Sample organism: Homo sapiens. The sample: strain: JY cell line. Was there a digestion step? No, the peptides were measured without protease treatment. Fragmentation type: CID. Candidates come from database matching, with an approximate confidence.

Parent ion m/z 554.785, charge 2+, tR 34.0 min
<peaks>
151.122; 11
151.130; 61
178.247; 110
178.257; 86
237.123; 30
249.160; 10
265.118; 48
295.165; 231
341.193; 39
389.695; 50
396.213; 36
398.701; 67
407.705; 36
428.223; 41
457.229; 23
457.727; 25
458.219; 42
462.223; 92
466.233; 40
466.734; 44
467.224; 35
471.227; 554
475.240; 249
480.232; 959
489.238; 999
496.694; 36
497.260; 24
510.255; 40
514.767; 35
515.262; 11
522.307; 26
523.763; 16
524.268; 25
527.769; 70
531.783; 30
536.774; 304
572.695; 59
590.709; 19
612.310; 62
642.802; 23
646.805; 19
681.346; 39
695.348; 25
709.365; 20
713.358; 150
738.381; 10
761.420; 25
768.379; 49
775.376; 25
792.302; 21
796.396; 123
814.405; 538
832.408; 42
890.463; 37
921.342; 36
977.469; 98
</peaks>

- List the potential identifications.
  SPRSPSTTYL (99%)

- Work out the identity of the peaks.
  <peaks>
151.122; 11 [?]
151.130; 61 [?]
178.247; 110 [?]
178.257; 86 [?]
237.123; 30 [int(TY-CO)]
249.160; 10 [?]
265.118; 48 [int(TY)]
295.165; 231 [y2+]
341.193; 39 [b3+]
389.695; 50 [?]
396.213; 36 [y3+]
398.701; 67 [b8-H2O++]
407.705; 36 [b8++]
428.223; 41 [b4+]
457.229; 23 [?]
457.727; 25 [?]
458.219; 42 [?]
462.223; 92 [?]
466.233; 40 [?]
466.734; 44 [?]
467.224; 35 [?]
471.227; 554 [?]
475.240; 249 [?]
480.232; 959 [b9-H2O++]
489.238; 999 [b9++]
496.694; 36 [?]
497.260; 24 [y4+]
510.255; 40 [?]
514.767; 35 [?]
515.262; 11 [?]
522.307; 26 [?]
523.763; 16 [?]
524.268; 25 [?]
527.769; 70 [?]
531.783; 30 [?]
536.774; 304 [?]
572.695; 59 [?]
590.709; 19 [?]
612.310; 62 [b6+]
642.802; 23 [?]
646.805; 19 [?]
681.346; 39 [y6+]
695.348; 25 [b7-H2O+]
709.365; 20 [?]
713.358; 150 [b7+]
738.381; 10 [?]
761.420; 25 [?]
768.379; 49 [y7+]
775.376; 25 [?]
792.302; 21 [?]
796.396; 123 [b8-H2O+]
814.405; 538 [b8+]
832.408; 42 [?]
890.463; 37 [?]
921.342; 36 [?]
977.469; 98 [b9+]
</peaks>